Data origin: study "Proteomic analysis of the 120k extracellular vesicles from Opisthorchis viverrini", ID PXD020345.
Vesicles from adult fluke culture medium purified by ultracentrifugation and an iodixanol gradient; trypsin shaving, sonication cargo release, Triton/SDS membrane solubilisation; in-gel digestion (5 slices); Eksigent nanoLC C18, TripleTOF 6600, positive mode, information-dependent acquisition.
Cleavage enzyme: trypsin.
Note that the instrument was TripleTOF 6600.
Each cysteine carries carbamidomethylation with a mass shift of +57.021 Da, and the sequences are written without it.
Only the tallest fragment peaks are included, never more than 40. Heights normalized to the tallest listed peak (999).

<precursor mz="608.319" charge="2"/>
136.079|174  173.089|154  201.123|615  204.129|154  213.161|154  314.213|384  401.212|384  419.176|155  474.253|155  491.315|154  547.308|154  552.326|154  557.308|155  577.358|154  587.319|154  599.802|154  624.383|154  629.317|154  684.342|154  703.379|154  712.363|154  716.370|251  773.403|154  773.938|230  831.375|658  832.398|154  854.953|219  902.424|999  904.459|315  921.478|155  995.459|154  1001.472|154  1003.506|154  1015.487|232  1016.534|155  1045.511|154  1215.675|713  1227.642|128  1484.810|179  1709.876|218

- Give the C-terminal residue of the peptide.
  Arginine, R.

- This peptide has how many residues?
  Number of residues: 11.

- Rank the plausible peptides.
  SLLADSDLPER - confident, 99%

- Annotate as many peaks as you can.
  401.21: y3 +PER
629.32: y5 +DL
716.37: y6 +S
831.38: y7 +D
902.42: y8 +A
1015.49: y9 +L
201.12: b2 +SL
314.21: b3 +L
587.32: b6 +ADS
684.34: b7-18
599.80: precursor-17(2+)

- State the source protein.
  Peptidase S54 rhomboid domain-containing protein (T265_11479, A0A074Z9C4), residues 28 to 38 (shared; other genes: 1).

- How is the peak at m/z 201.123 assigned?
  For m/z 201.123, the assignment is b2: the first 2 residues (SL), charge 1+.

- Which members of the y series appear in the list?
  y3, y5, y6, y7, y8 and y9.

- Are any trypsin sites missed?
  Zero missed sites.